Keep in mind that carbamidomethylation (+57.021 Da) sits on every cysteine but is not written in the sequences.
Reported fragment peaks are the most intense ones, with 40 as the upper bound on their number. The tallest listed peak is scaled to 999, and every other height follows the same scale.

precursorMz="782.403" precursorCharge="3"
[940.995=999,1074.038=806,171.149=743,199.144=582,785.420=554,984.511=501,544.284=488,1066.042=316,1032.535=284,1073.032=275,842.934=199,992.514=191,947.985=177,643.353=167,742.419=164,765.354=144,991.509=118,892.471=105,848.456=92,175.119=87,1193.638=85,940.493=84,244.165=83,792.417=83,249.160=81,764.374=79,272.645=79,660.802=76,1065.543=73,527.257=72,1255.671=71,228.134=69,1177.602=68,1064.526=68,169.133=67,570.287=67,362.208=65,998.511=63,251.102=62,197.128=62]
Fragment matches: no ion series assigned
Top candidate: none found
Observed mass: 2344.187 Da

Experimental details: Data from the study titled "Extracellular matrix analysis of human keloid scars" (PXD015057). The origin of the sample is Homo sapiens. Sample details: material: dermis (de-epithelialized skin); extract: 0.5 M sodium chloride (loosely bound ECM fraction). Digestion was done with trypsin. Spectrometer: Q Exactive.